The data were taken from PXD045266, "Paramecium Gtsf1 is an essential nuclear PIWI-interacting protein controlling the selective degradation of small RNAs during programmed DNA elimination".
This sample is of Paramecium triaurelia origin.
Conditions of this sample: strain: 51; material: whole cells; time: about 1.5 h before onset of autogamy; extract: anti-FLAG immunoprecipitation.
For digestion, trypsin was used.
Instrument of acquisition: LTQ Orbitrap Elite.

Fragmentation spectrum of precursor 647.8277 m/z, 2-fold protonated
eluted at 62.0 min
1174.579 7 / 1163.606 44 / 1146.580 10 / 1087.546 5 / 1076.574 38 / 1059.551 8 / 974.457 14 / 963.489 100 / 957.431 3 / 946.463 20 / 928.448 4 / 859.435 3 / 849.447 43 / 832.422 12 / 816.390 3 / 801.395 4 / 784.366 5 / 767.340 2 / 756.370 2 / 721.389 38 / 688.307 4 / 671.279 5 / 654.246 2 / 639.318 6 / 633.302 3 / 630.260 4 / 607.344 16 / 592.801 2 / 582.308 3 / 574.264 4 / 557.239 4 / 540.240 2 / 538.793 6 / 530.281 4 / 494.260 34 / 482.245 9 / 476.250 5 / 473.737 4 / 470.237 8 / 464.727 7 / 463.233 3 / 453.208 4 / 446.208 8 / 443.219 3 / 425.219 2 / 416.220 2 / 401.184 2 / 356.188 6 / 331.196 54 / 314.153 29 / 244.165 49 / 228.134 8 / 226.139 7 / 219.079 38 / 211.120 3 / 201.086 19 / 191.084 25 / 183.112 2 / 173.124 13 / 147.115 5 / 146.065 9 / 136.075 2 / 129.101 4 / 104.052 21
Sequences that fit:
* MSLNQNIYSPK (99%)
Precursor error: +1.6 ppm
Bonds covered: 10 of 10
Residues the ladder does not order: none
Fragment annotation: 104.05 imm M; 129.10 y1-H2O; 136.08 imm Y; 147.12 y1; 191.08 a2; 219.08 b2; 228.13 internal-LN; 244.17 y2; 314.15 b3-H2O; 331.20 y3; 416.22 y7-H2O^2; 446.21 b4; 470.24 internal-LNQN; 473.74 y8-NH3^2; 476.25 y4-H2O; 482.25 y8^2; 494.26 y4; 530.28 y9-NH3^2; 538.79 y9^2; 557.24 b5-NH3; 574.26 b5; 582.31 y10^2; 607.34 y5; 639.32 precursor-NH3^2; 671.28 b6-NH3; 688.31 b6; 721.39 y6; 784.37 b7-NH3; 801.40 b7; 832.42 y7-NH3; 849.45 y7; 963.49 y8; 1059.55 y9-NH3; 1076.57 y9; 1146.58 y10-NH3; 1163.61 y10